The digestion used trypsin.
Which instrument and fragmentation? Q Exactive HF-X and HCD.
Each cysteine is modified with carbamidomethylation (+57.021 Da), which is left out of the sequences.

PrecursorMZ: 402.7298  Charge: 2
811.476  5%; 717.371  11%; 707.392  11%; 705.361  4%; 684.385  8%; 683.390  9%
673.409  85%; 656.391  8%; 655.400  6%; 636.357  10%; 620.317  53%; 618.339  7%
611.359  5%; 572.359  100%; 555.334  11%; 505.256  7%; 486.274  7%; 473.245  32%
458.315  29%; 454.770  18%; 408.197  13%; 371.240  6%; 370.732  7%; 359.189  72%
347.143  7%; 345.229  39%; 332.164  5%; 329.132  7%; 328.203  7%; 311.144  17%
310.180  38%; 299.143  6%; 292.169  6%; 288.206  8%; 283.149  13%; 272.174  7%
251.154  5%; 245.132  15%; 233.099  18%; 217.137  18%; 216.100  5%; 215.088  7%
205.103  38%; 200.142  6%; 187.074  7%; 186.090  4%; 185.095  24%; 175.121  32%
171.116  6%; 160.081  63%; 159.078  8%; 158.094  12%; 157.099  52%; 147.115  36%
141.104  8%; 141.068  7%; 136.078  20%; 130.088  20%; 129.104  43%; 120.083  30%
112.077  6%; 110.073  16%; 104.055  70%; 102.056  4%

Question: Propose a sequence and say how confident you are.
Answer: MTNLGIR
Confidence in the match: near certain, 99%

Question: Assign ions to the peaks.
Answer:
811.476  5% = ?; 717.371  11% = ?; 707.392  11% = ?; 705.361  4% = ?; 684.385  8% = ?; 683.390  9% = ?
673.409  85% = y6; 656.391  8% = ?; 655.400  6% = y6-18; 636.357  10% = ?; 620.317  53% = ?; 618.339  7% = ?
611.359  5% = ?; 572.359  100% = y5; 555.334  11% = y5-17; 505.256  7% = ?; 486.274  7% = ?; 473.245  32% = ?
458.315  29% = y4; 454.770  18% = ?; 408.197  13% = ?; 371.240  6% = ?; 370.732  7% = ?; 359.189  72% = ?
347.143  7% = b3; 345.229  39% = y3; 332.164  5% = ?; 329.132  7% = b3-18; 328.203  7% = y3-17; 311.144  17% = ?
310.180  38% = ?; 299.143  6% = ?; 292.169  6% = ?; 288.206  8% = y2; 283.149  13% = ?; 272.174  7% = ?
251.154  5% = ?; 245.132  15% = ?; 233.099  18% = b2; 217.137  18% = ?; 216.100  5% = ?; 215.088  7% = b2-18
205.103  38% = a2; 200.142  6% = ?; 187.074  7% = ?; 186.090  4% = ?; 185.095  24% = ?; 175.121  32% = y1
171.116  6% = ?; 160.081  63% = ?; 159.078  8% = ?; 158.094  12% = y1-17; 157.099  52% = ?; 147.115  36% = ?
141.104  8% = ?; 141.068  7% = ?; 136.078  20% = ?; 130.088  20% = ?; 129.104  43% = ?; 120.083  30% = ?
112.077  6% = ?; 110.073  16% = ?; 104.055  70% = imm(M); 102.056  4% = ?

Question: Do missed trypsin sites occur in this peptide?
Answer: No, none.

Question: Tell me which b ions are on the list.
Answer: b2 and b3.

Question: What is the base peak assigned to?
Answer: Assignment for m/z 572.359: y5, i.e. the last 5 residues (NLGIR), charge 1+.

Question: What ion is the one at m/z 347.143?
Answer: The ion b3 accounts for m/z 347.143: the first 3 residues (MTN), charge 1+.